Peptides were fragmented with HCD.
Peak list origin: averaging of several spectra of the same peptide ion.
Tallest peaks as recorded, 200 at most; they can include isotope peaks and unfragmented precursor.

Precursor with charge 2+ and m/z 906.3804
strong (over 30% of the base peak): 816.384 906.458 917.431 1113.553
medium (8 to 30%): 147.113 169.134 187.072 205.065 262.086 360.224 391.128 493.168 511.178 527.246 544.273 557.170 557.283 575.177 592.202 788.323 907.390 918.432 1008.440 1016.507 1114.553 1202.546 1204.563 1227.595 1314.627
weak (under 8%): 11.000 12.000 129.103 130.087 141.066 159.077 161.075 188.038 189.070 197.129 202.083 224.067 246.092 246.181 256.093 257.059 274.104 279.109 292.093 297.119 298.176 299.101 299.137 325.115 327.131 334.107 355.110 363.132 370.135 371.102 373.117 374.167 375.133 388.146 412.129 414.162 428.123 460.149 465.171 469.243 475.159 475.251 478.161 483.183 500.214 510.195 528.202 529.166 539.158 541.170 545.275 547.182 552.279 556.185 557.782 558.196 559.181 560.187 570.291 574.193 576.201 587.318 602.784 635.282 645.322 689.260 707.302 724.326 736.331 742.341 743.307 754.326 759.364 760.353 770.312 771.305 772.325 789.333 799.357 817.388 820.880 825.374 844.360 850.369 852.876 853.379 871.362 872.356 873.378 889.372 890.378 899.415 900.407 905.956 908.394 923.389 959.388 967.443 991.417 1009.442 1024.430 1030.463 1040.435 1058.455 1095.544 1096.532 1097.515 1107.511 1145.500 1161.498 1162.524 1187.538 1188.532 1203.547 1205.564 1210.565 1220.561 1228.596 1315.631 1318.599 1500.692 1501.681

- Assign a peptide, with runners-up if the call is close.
  GM(+15.99)GESNPVT(+15.99)GNTC(+57.02)DNVK - 99%

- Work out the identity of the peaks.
  129.103 y1-H2O, 130.087 y1-NH3, 141.066 b2-CH4SO, 147.113 y1, 205.065 b2, 246.181 y2, 256.093 internal GES-H2O, 262.086 b3, 274.104 internal GES, 299.137 internal SNP, 327.131 b4-CH4SO, 334.107 internal M(+15.99)GE, 360.224 y3, 363.132 a4, 373.117 b4-H2O, 388.146 internal GESN, 391.128 b4, 414.162 b5-CH4SO, 460.149 b5-H2O, 475.251 y4, 478.161 b5, 528.202 b6-CH4SO, 574.193 b6-H2O, 575.177 b6-NH3, 592.202 b6, 635.282 y5, 689.260 b7, 724.326 b8-CH4SO, 736.331 y6, 770.312 b8-H2O, 771.305 b8-NH3, 788.323 b8, 789.333 b8+i, 850.369 y7, 1024.430 y9, 1202.546 y11-H2O, 1203.547 y11-H2O+i, 1220.561 y11

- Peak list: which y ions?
  y1, y2, y3, y4, y5, y6, y7, y9 and y11.

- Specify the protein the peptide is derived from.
  Outer membrane protein A (ompA, P0A910), residues 299 to 315.